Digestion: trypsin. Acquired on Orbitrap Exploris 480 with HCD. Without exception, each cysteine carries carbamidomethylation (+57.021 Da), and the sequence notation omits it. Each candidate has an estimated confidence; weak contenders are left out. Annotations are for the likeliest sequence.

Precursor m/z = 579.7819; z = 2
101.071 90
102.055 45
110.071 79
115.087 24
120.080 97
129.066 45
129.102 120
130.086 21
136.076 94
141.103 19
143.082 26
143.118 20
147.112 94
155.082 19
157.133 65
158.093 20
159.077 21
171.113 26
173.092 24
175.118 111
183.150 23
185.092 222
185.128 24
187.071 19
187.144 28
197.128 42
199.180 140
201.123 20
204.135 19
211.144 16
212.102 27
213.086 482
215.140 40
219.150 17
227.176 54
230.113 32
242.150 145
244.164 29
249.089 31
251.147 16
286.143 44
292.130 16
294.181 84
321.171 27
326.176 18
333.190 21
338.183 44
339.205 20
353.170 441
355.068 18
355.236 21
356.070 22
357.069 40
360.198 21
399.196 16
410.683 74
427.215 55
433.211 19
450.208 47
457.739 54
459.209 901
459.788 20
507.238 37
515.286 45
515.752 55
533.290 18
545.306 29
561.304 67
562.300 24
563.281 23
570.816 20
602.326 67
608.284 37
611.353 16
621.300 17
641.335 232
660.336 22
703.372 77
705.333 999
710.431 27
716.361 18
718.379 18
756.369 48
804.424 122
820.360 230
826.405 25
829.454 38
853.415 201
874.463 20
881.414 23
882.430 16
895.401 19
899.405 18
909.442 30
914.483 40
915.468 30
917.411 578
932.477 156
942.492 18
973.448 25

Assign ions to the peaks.
  101.071 a2
  129.066 b2
  143.118 internal GL-28
  158.093 y1-17
  171.113 internal GL
  175.118 y1
  183.150 internal LP-28
  185.092 internal PD-28
  211.144 internal LP
  213.086 internal PD
  242.150 b3
  249.089 internal TM(+15.99)
  321.171 y6-64^2
  339.205 b4
  353.170 y6^2
  360.198 y3
  410.683 y7^2
  450.208 y8-18^2
  459.209 y8^2
  507.238 y4
  515.752 y9^2
  608.284 y5
  641.335 y6-64
  705.333 y6
  820.360 y7
  853.415 y8-64
  895.401 b9-18
  899.405 y8-18
  917.411 y8

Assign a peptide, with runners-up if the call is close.
AGLPDPTM(+15.99)NAR
Est. probability: 99%
Other candidates: none

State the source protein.
Probable transcriptional regulatory protein RL3983 (RL3983, Q1MC59, Rhizobium johnstonii), residues 38 to 48; number of other genes with the same peptide: 9.